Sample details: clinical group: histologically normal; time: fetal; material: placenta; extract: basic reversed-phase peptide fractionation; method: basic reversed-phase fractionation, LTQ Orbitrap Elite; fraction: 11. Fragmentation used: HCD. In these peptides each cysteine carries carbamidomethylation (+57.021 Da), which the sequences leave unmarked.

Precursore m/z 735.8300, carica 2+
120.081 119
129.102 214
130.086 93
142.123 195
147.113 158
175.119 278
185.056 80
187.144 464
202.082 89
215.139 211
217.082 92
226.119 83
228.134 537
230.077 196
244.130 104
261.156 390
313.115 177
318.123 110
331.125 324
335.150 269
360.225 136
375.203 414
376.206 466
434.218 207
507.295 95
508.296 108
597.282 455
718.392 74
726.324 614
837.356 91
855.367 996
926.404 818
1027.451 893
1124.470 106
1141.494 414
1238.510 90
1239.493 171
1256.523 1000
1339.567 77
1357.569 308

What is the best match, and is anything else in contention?
ITN(deam)NTAEEYVCR (99%)

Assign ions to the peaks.
175.119 y1, 187.144 a2, 202.082 internal N(deam)N-28, 215.139 b2, 217.082 internal TN(deam), 230.077 internal N(deam)N, 313.115 internal TN(deam)N-18, 318.123 y2-17, 331.125 internal TN(deam)N, 335.150 y2, 434.218 y3, 597.282 y4, 726.324 y5, 837.356 y6-18, 855.367 y6, 926.404 y7, 1027.451 y8, 1124.470 y9-17, 1141.494 y9, 1238.510 y10-18, 1239.493 y10-17, 1256.523 y10, 1339.567 y11-18, 1357.569 y11